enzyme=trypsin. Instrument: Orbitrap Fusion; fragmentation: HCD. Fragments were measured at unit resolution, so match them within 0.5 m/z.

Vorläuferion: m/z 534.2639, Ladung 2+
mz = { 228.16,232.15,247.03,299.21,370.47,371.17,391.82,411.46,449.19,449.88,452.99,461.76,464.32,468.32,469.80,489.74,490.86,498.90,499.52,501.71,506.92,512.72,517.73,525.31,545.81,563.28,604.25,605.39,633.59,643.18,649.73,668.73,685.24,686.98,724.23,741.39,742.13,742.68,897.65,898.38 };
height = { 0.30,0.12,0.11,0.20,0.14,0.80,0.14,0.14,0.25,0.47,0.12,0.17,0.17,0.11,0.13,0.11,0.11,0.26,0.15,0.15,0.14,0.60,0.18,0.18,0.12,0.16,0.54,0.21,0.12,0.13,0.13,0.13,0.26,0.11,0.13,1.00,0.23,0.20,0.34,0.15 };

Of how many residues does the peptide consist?
10 amino acid residues.

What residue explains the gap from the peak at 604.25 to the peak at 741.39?
The difference is 137.14, which corresponds to histidine (H), residue mass 137.06.

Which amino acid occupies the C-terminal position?
It is arginine (R).

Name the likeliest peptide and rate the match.
AVGVHNEEGR
Assignment confidence: 99%
Other possibilities: none

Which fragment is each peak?
y2 232.15, y5 604.25, y6 741.39, y6(2+) 371.17, y8 897.65, y9(2+) 498.90, b3 228.16, b5 464.32, a4 299.21, prec-H2O(2+) 525.31, y5 13C 605.39

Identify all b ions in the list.
b3 and b5.

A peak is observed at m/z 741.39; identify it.
m/z 741.39 is assigned as y6, that is, the last 6 residues (HNEEGR), charge 1+.

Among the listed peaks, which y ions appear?
y2, y5, y6, y8 and y9.

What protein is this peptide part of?
Nitrilase 1 (NIT1, P32961), residues 80 to 89; number of other genes with the same peptide: 7.